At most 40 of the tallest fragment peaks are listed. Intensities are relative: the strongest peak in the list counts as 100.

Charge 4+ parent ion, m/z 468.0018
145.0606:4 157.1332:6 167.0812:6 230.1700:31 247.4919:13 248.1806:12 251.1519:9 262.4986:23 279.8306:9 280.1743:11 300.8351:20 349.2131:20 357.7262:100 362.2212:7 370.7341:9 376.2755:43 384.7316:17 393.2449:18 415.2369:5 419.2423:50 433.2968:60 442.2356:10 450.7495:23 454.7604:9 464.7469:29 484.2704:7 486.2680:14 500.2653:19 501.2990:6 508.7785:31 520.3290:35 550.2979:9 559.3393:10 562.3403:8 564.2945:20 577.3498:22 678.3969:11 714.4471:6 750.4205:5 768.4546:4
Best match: [+229.1629]-RDLM[+15.9949]AC[+57.0215]AQTGSGK[+229.1629]
Estimated confidence: highly likely
Theoretical neutral mass: 1867.9650 Da
Mass error: +7.0 ppm
Explained intensity: 33%
Neutral mass: 1867.978 Da
Residues whose order the peaks leave open: R1-D2, L3-Q8
Explained peaks:
y2 433.2968
y1 376.2755
y3 520.3290
whole tag 230.1700
y4 577.3498
y4-H2O^2 280.1743
y5 678.3969
y4-H2O 559.3393
b2^2 251.1519
b2-NH3 484.2704
b2 501.2990
b5-CH4SO 768.4546

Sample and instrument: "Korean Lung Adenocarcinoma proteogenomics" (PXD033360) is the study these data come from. Sampled organism(s): Homo sapiens. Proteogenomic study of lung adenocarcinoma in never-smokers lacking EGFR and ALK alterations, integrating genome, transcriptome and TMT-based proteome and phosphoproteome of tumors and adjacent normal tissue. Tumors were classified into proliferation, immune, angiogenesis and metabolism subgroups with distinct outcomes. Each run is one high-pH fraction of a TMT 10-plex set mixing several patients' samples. Protease: trypsin. Fragment spectra were generated by HCD and measured on Q Exactive.